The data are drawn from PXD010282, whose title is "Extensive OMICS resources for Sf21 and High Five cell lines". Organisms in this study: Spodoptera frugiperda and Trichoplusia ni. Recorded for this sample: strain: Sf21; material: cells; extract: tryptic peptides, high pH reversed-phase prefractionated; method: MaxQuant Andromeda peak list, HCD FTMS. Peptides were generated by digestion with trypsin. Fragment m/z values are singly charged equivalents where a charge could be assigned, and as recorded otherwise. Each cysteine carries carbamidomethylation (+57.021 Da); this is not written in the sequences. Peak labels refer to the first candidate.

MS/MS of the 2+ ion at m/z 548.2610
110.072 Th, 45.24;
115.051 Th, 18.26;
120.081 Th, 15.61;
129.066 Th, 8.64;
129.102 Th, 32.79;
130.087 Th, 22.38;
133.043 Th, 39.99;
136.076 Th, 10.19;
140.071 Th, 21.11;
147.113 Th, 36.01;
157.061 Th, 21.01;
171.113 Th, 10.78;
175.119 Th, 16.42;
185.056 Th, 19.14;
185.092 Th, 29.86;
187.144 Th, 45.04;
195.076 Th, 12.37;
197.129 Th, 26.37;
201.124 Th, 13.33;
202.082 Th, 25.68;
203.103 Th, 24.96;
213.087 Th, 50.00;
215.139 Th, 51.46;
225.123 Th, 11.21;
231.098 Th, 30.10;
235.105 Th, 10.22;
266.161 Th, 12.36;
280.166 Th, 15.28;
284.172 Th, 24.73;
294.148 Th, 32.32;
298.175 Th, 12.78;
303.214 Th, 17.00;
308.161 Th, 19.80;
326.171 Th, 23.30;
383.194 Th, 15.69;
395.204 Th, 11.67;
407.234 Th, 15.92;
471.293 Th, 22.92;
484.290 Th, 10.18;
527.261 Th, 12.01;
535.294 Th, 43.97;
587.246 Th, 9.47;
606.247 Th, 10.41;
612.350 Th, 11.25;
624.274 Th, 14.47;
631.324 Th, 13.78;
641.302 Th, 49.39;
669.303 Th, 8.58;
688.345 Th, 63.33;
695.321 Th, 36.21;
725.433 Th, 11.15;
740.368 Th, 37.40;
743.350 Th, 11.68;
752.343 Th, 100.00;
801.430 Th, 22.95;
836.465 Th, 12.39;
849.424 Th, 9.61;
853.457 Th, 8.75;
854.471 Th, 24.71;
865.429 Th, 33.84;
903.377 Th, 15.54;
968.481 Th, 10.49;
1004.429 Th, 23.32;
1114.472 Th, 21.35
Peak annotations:
  129.102 y1-H2O
  130.087 y1-NH3
  133.043 imm(C(cam))
  147.113 y1
  203.103 a2
  213.087 b2-H2O
  231.098 b2
  294.148 y2
  326.171 b3-H2O
  383.194 b4-H2O
  407.234 y3
  471.293 y5-CH4SO
  535.294 y5
  631.324 y6-CH4SO
  688.345 y7-CH4SO
  695.321 y6
  752.343 y7
  801.430 y8-CH4SO
  865.429 y8
Leading candidate: ETIGCGALM(+15.99)K 99%
Chemical formula: C44H78N12O16S2 | Calculated mass: 1094.5100 Da | Precursor mass error: -2.3 ppm | Share of listed intensity explained: 44% | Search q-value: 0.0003 | Measured neutral mass: 1094.507 Da | Order taken from the database: E1-T2, G6-A7